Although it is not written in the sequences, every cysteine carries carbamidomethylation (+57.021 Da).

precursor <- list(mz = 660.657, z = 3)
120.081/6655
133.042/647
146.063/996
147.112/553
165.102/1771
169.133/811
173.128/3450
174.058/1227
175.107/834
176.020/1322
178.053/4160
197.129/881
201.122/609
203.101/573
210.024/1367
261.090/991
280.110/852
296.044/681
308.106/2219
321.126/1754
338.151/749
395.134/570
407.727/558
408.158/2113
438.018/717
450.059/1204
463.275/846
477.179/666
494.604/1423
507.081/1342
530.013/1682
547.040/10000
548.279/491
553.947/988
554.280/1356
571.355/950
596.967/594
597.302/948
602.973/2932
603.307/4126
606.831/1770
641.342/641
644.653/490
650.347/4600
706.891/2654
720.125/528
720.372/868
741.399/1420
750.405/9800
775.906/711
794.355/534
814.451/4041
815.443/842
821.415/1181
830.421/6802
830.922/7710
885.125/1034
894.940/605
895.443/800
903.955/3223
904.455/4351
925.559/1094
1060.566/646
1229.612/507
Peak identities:
120.08  immonium F
133.04  immonium C(cam)
146.06  a1
174.06  b1
321.13  b2
463.28  y8++
553.95  y15+++
554.28  y15+++ isotope
571.36  y5
602.97  y16+++
603.31  y16+++ isotope
606.83  y11++
641.34  y12-H2O++
650.35  y12++
706.89  y13++
741.40  y14-H2O++
750.41  y14++
794.36  b14-H2O++
821.42  y15-H2O++
830.42  y15++
830.92  y15++ isotope
895.44  y16-NH3++
903.96  y16++
904.46  y16++ isotope
Ranked matches:
  [+42.0106]-MFCSISGETPKEPVISR (secure, 99%)
Elemental formula: C85H138N22O28S2; Monoisotopic mass: 1978.9492 Da; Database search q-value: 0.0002; From protein: Pre-mRNA-processing factor 19 (prp19, O14011); Order not fixed by the main ion series: G7-T9, P10-E12, P13-R17

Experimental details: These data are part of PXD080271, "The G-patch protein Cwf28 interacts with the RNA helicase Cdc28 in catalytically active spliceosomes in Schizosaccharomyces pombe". The origin of the sample is Schizosaccharomyces pombe. The sample: strain: h- cwf28-TAP::KanMX4; genotype: Cwf28 C-terminally TAP-tagged; material: tandem affinity purification eluate from cells; treatment: bait: Cwf28-TAP; medium: YE + 5S, 32 °C; extract: tandem affinity purification, tryptic digest. The sample was digested using trypsin. The fragmentation method was HCD, and the measurements were made on LTQ Orbitrap Elite.